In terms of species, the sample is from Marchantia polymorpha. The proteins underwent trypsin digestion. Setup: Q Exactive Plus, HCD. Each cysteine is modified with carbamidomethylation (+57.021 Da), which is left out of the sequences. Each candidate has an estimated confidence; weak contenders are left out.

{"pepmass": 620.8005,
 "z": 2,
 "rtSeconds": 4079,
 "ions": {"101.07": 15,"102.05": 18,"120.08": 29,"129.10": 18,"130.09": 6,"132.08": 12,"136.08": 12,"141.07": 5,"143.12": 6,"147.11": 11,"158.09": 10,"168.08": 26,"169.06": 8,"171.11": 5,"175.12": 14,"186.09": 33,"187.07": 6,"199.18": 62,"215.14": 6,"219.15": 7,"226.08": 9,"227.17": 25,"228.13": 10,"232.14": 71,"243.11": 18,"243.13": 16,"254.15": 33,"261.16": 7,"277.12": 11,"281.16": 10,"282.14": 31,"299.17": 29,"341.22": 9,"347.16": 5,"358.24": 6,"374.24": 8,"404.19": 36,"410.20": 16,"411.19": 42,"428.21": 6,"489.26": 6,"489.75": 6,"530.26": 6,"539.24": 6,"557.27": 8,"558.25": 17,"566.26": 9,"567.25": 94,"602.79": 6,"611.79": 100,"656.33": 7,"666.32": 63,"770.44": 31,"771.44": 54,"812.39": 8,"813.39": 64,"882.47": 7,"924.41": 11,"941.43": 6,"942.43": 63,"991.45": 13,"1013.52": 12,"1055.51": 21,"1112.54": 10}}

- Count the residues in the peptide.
  11 amino acid residues.

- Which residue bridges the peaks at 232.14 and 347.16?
  The gap comes to 115.02. The residue that fits is asparagine (N) with deamidation, residue mass 115.03.

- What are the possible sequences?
  QGIEFVYGN[Deamidated]GR - 99%

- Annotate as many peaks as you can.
  - a1, 101.07
- imm(E), 102.05
- imm(F), 120.08
- imm(Y), 136.08
- GI-CO internal, 143.12
- a2, 158.09
- b2-H2O, 168.08
- b2-NH3, 169.06
- GI internal, 171.11
- y1, 175.12
- b2, 186.09
- IE-CO internal, 215.14
- y2, 232.14
- IE internal, 243.13
- EF internal, 277.12
- b3-H2O, 281.16
- b3-NH3, 282.14
- b3, 299.17
- y3, 347.16
- y4, 404.19
- b4-H2O, 410.20
- b4-NH3, 411.19
- b4, 428.21
- b5-H2O, 557.27
- b5-NH3, 558.25
- y5, 567.25
- p-H2O++, 611.79
- b6-H2O, 656.33
- y6, 666.32
- y7, 813.39
- y8-H2O, 924.41
- y8, 942.43
- b9-H2O, 991.45
- y9, 1055.51
- y10, 1112.54

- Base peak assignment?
  The peak at m/z 611.79 is assigned to p-H2O++, which represents the whole peptide after loss of water.

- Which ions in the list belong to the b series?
  b2, b3 and b4.